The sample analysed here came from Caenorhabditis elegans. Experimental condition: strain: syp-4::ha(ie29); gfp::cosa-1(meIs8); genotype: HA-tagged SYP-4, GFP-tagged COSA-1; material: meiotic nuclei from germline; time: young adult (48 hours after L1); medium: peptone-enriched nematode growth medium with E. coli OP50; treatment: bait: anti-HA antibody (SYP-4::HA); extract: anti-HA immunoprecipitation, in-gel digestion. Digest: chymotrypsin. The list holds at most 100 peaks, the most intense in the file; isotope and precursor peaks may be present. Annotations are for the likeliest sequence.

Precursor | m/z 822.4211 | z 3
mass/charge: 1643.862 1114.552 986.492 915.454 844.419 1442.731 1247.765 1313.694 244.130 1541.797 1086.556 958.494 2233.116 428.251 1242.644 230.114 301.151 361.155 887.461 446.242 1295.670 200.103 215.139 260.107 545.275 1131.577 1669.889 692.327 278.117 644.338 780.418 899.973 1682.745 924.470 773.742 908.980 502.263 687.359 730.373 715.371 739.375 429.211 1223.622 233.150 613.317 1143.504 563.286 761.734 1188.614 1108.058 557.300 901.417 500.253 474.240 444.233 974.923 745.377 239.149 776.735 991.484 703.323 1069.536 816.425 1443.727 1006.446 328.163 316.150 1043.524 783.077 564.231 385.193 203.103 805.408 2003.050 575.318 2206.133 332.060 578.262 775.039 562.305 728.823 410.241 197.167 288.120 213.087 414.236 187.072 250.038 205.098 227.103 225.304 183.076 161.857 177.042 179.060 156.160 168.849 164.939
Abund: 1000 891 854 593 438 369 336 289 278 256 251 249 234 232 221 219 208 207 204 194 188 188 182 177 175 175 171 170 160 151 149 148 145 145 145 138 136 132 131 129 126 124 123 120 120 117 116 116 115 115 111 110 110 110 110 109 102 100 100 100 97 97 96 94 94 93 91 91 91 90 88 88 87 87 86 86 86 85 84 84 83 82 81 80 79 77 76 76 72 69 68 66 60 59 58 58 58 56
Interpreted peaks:
- b10, 1114.552
- b9, 986.492
- b8, 915.454
- b7, 844.419
- b13, 1442.731
- b12, 1313.694
- b14, 1541.797
- a10, 1086.556
- a9, 958.494
- b20, 2233.116
- internal-KAEV, 428.251
- b11, 1242.644
- a8, 887.461
- b12-18, 1295.670
- y2-18, 215.139
- b15, 1669.889
- b5, 644.338
- b16-18(2+), 899.973
- y8, 924.470
- b16(2+), 908.980
- b6, 715.371
- y11, 1223.622
- y2, 233.150
- b11-17(2+), 613.317
- b20-18(2+), 1108.058
- p-18(3+), 816.425
- b13 13C, 1443.727
- internal-GET, 288.120
Putative peptide: KTREEAEAAQKAEVKFGETELT
Confidence in the match: 99%
Intensity explained: 44%; Precursor neutral mass: 2464.241 Da; Specificity: one end was not made by the enzyme; Order not shown by the fragments: K1-E5, G17-E20, L21-T22